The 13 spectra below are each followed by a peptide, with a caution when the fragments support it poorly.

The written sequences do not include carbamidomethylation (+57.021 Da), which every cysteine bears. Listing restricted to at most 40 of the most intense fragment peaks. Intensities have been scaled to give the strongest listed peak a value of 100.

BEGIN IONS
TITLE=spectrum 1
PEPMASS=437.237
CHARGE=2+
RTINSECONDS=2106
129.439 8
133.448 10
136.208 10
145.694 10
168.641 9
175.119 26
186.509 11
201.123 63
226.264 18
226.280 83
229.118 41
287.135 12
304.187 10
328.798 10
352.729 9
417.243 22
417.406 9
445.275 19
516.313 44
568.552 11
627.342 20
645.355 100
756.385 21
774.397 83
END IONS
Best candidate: VEEVLER (confident)
Molecular formula: C37H64N10O14
Intensity explained: 66%
Neutral mass: 872.459 Da
Identified fragments: 175.119 = y1 +R, 417.243 = y3 +LE, 516.313 = y4 +V, 645.355 = y5 +E, 774.397 = y6 +E, 229.118 = b2 +VE, 287.135 = y2-NH3, 627.342 = y5-H2O, 756.385 = y6-H2O, 201.123 = a2

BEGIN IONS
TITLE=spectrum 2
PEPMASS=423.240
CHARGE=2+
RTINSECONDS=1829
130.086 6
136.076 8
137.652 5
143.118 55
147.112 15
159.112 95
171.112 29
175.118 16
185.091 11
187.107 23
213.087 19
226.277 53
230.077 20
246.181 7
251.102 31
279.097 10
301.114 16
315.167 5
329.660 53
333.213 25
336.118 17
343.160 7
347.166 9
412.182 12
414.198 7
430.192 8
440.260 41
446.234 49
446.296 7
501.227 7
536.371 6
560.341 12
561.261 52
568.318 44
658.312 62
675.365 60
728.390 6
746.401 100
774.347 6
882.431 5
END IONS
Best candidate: VADNISVK (confident)
Molecular formula: C36H64N10O13
Intensity explained: 36%
Neutral mass: 844.465 Da
Identified fragments: 147.112 = y1 +K, 246.181 = y2 +V, 333.213 = y3 +S, 446.296 = y4 +I, 560.341 = y5 +N, 675.365 = y6 +D, 746.401 = y7 +A, 171.112 = b2 +VA, 130.086 = y1-NH3, 728.390 = y7-H2O, 143.118 = a2, 301.114 = ADN internal, 315.167 = NIS internal, 343.160 = DNI internal, 414.198 = ADNI internal, 430.192 = DNIS internal

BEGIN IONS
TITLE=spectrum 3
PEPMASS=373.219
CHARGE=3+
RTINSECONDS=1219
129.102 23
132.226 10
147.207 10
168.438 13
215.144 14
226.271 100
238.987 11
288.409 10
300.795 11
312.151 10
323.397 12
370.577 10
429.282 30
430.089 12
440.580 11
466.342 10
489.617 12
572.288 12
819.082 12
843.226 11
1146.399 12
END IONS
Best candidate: KM[Oxidation]GLSGVPGKK (tentative)
Neutral mass: 1116.635 Da
Identified fragments: 429.282 = y4, 215.144 = y4++, 129.102 = y1-H2O, 572.288 = b6-H2O

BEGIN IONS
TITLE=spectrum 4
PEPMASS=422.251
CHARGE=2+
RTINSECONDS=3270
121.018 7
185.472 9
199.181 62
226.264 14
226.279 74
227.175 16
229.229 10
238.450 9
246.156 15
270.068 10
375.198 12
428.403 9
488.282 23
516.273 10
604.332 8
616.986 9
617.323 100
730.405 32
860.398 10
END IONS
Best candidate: LLELEAR (confident)
Molecular formula: C37H66N10O12
Intensity explained: 59%
Neutral mass: 842.487 Da
Identified fragments: 246.156 = y2 +AR, 375.198 = y3 +E, 488.282 = y4 +L, 617.323 = y5 +E, 730.405 = y6 +L, 227.175 = b2 +LL, 199.181 = a2

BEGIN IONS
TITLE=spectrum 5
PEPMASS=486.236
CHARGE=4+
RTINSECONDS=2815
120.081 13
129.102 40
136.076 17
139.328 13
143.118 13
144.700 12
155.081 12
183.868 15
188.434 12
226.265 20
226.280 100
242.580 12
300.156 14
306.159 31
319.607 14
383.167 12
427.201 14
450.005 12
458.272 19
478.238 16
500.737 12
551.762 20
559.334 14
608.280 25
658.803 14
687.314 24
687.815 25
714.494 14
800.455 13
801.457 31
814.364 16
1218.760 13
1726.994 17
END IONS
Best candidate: KAPSGQGTNTFDRFEMR (fairly confident)
Molecular formula: C82H128N26O27S
Intensity explained: 27%
Neutral mass: 1940.915 Da
Identified fragments: 306.159 = y2 +MR, 427.201 = y6++, 500.737 = y7++ +F, 608.280 = y9++ +NT, 658.803 = y10++ +T, 687.314 = y11++ +G, 814.364 = y14-H2O++, 120.081 = immonium F, 687.815 = y11++ 13C

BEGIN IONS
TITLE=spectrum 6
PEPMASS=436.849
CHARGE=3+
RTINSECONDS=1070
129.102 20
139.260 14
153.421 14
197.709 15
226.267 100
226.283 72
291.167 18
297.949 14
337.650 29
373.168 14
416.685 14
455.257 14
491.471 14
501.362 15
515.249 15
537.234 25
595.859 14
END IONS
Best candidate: NNM[Oxidation]TSAHMDGSK (fairly confident)
Molecular formula: C49H81N17O21S2
Intensity explained: 28%
Neutral mass: 1307.525 Da
Identified fragments: 291.167 = y3 +GSK, 537.234 = y5 +MD, 337.650 = y6++ +H, 373.168 = y7++ +A, 416.685 = y8++ +S, 129.102 = y1-H2O

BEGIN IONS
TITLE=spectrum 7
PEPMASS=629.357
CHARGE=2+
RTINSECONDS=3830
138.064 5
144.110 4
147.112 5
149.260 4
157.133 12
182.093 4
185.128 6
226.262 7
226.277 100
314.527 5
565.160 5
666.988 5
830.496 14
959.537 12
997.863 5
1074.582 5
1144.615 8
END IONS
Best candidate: LANETVQIELK (confident)
Molecular formula: C55H96N14O19
Intensity explained: 27%
Neutral mass: 1256.699 Da
Identified fragments: 147.112 = y1 +K, 830.496 = y7, 959.537 = y8 +E, 1144.615 = y10 +AN, 185.128 = b2 +LA, 157.133 = a2

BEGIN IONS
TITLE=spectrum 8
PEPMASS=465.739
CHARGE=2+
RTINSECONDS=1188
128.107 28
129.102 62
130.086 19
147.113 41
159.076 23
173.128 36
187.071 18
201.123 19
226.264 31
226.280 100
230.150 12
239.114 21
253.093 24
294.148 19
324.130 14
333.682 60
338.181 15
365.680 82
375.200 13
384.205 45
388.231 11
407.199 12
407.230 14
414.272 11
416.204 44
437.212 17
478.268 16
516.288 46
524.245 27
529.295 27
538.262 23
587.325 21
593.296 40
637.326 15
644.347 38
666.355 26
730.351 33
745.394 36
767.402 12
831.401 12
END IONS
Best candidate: VTHDALM[Oxidation]K (confident)
Molecular formula: C39H67N11O13S
Intensity explained: 63%
Neutral mass: 929.463 Da
Identified fragments: 147.113 = y1 +K, 294.148 = y2 +M[Oxidation], 407.230 = y3 +L, 478.268 = y4 +A, 593.296 = y5 +D, 730.351 = y6 +H, 365.680 = y6++, 831.401 = y7 +T, 416.204 = y7++, 201.123 = b2 +VT, 338.181 = b3 +H, 524.245 = b5 +DA, 637.326 = b6 +L, 129.102 = y1-H2O, 130.086 = y1-NH3, 230.150 = y2-CH4SO, 414.272 = y4-CH4SO, 529.295 = y5-CH4SO, 666.355 = y6-CH4SO, 333.682 = y6-CH4SO++, 767.402 = y7-CH4SO, 384.205 = y7-CH4SO++, 407.199 = y7-H2O++, 173.128 = a2, 324.130 = HDA internal, 437.212 = HDAL internal

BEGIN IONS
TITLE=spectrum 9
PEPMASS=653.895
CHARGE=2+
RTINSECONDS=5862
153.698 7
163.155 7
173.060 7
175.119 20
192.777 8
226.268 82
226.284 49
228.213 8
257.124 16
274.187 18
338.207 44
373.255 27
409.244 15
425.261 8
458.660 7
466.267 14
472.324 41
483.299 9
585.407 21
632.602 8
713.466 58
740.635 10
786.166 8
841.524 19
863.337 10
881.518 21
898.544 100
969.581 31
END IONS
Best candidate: [Gln->pyro-Glu]-QILAGQQIVVVR (confident)
Molecular formula: C59H103N17O16
Intensity explained: 66%
Neutral mass: 1305.775 Da
Identified fragments: 175.119 = y1 +R, 274.187 = y2 +V, 373.255 = y3 +V, 472.324 = y4 +V, 585.407 = y5 +I, 713.466 = y6 +Q, 841.524 = y7 +Q, 898.544 = y8 +G, 969.581 = y9 +A, 338.207 = b3 +[Gln->pyro-Glu]-QIL, 409.244 = b4 +A, 466.267 = b5 +G, 881.518 = y8-NH3, 257.124 = QQ internal

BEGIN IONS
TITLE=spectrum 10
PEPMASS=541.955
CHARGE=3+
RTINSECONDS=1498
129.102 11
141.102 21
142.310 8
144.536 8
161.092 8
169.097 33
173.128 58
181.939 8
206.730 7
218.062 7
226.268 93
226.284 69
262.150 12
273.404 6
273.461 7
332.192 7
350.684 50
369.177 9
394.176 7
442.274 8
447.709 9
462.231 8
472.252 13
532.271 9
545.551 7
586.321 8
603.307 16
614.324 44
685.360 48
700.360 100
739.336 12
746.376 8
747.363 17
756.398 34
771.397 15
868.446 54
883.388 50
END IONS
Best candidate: KSGGAAAAAAPAPAAEAGGK (fairly confident)
Molecular formula: C68H114N22O24
Intensity explained: 52%
Neutral mass: 1622.843 Da
Identified fragments: 332.192 = y4, 532.271 = y6 +AE, 603.307 = y7 +A, 700.360 = y8 +P, 350.684 = y8++, 771.397 = y9 +A, 868.446 = y10 +P, 472.252 = b6, 614.324 = b8 +AA, 685.360 = b9 +A, 756.398 = b10 +A, 129.102 = y1-H2O, 141.102 = AP-CO internal, 169.097 = AP internal, 369.177 = PAAE internal

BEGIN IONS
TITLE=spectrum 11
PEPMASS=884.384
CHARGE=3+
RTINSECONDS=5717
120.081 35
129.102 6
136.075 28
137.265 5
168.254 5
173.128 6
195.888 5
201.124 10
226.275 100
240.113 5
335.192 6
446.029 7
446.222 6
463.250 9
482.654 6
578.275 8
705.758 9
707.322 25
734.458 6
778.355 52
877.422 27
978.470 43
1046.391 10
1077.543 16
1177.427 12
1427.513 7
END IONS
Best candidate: NDDEDAKEEMYSFVTVAEDQSTK (confident)
Molecular formula: C110H167N27O47S
Intensity explained: 69%
Neutral mass: 2650.130 Da
Identified fragments: 335.192 = y3 +STK, 463.250 = y4 +Q, 578.275 = y5 +D, 707.322 = y6 +E, 778.355 = y7 +A, 877.422 = y8 +V, 978.470 = y9 +T, 1077.543 = y10 +V, 1046.391 = b9, 1177.427 = b10 +M, 1427.513 = b12 +YS, 129.102 = y1-H2O, 446.222 = y4-NH3, 705.758 = b12-NH3++, 173.128 = VT-CO internal, 201.124 = VT internal, 120.081 = immonium F, 136.075 = immonium Y

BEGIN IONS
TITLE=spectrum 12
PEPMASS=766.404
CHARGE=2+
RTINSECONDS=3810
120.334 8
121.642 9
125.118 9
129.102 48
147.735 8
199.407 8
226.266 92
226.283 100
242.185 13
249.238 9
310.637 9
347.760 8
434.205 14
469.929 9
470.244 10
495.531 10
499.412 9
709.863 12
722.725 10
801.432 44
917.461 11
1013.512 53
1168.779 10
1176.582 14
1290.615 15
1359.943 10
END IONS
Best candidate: LKNYPDPTEVLDK (fairly confident)
Molecular formula: C69H110N16O23
Intensity explained: 36%
Neutral mass: 1530.793 Da
Identified fragments: 801.432 = y7, 1013.512 = y9 +PD, 1176.582 = y10 +Y, 1290.615 = y11 +N, 709.863 = y12++ +K, 242.185 = b2 +LK, 129.102 = y1-H2O

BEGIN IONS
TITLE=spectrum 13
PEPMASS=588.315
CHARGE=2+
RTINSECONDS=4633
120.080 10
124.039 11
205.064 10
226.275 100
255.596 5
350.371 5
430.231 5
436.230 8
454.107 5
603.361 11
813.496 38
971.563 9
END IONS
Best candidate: GM[Oxidation]SAPIPAFLR (fairly confident)
Molecular formula: C53H86N14O14S
Intensity explained: 36%
Neutral mass: 1174.615 Da
Identified fragments: 603.361 = y5, 813.496 = y7 +PI, 971.563 = y9 +SA, 205.064 = b2 +GM[Oxidation], 120.080 = immonium F

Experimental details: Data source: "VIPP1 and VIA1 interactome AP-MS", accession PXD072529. Organisms in this study: Synechocystis sp. PCC 6803 and Chlamydomonas reinhardtii. The study identifies interaction partners of the chloroplast protein VIA1 and the thylakoid remodelling factor VIPP1, using FLAG and anti-VIPP1 co-immunoprecipitation with mass spectrometry in Chlamydomonas reinhardtii under standard and high light, in wild type and via1 backgrounds, with bead-only or untagged controls. A FLAG IP of a tagged VIA1 ortholog in Synechocystis sp. PCC 6803 tests conservation. Digitonin lysis, anti-VIPP1 (Protein A Dynabeads) or anti-FLAG M2 immunoprecipitation, SDS-PAGE, in-gel reduction, alkylation and trypsin digestion; nano-LC C18 with Orbitrap Exploris 480 FAIMS DDA or Orbitrap Astral DIA. The digestion used trypsin. Precursors were fragmented using HCD.